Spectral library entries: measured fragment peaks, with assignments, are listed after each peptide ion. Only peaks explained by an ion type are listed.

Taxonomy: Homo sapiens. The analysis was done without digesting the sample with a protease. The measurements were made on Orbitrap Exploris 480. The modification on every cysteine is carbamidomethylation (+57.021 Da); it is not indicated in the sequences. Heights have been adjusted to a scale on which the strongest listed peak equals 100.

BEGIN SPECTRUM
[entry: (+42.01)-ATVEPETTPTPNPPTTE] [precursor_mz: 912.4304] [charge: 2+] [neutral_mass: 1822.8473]
# m/z (Th)	I (%)	annotation
173.129	3	int TV-CO
197.092	7	b2-H2O
201.124	5	int TV
212.103	3	int PN
215.103	19	b2
227.103	4	int EP
229.119	7	int VE
249.109	6	y2
286.176	10	a3
296.161	40	b3-H2O
310.142	3	int PET-H2O
314.172	48	b3
328.151	4	int PET
330.167	10	int TVE
410.204	6	int PTPN
425.203	4	b4-H2O
429.200	6	y4-H2O
443.214	23	b4
447.211	5	y4
526.253	5	y5-H2O
544.262	100	y5
627.303	6	int PETTPT
738.338	3	y7-NH3
755.359	30	y7
838.397	19	y8-H2O
853.398	12	b8-H2O
935.451	6	y9-H2O
936.439	3	y9-NH3
953.459	23	y9
1054.509	9	y10
1363.652	4	y13-H2O
1364.632	4	y13-NH3
1381.653	54	y13
1510.700	4	y14
END SPECTRUM
P(correct): 0.99

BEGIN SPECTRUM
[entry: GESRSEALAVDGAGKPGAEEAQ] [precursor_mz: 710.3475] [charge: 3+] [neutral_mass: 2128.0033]
# m/z (Th)	I (%)	annotation
101.071	8	Q immonium
102.055	14	E immonium
130.050	43	y1-NH3
143.118	5	int AV-CO
147.077	100	y1
171.113	5	int AV
186.124	15	int GK
201.087	11	y2-NH3
215.103	7	int VD
218.114	33	y2
286.142	8	int AVD
355.161	9	int PGAE
415.704	8	b8(2+)
442.219	7	b9-H2O(2+)
451.225	21	b9(2+)
484.202	11	int PGAEE
500.756	11	b10(2+)
555.244	9	int PGAEEA
586.786	7	b12(2+)
646.279	8	b6
683.307	10	y7-H2O
701.312	61	y7
705.847	8	b15-H2O(2+)
717.317	22	b7
829.405	7	y8
830.401	46	b8
868.418	13	y9-H2O
886.427	36	y9
891.932	9	b19(2+)
901.439	87	b9
947.450	6	b20-H2O(2+)
956.461	34	b20(2+)
982.972	6	b21-H2O(2+)
983.457	16	b21-NH3(2+)
991.975	36	b21(2+)
1000.508	30	b10
1014.486	25	y11
1112.494	5	y12-NH3
1115.533	23	b11
1129.513	35	y12
1172.553	7	b12
1243.587	21	b13
1300.610	13	b14
END SPECTRUM
P(correct): 0.99

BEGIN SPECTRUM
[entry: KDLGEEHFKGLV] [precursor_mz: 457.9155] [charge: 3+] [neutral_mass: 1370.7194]
# m/z (Th)	I (%)	annotation
102.055	11	E immonium
110.071	29	H immonium
118.086	54	y1
120.081	11	F immonium
227.103	10	b2-NH3
231.171	6	y2
244.129	6	b2
350.711	15	y6(2+)
396.682	6	b7-NH3(2+)
405.194	8	b7(2+)
415.233	13	y7(2+)
416.289	8	y4
452.239	100	parent-NH3(3+)
508.265	22	y9(2+)
542.776	7	b9(2+)
543.280	12	b5
562.284	7	b10-H2O(2+)
562.770	11	b10-NH3(2+)
563.363	17	y5
564.808	20	y10(2+)
571.286	19	b10(2+)
619.318	8	b11-NH3(2+)
622.320	47	y11(2+)
627.830	18	b11(2+)
672.326	9	b6
700.419	10	y6
956.461	8	b8
1015.523	10	y9
END SPECTRUM
P(correct): 0.99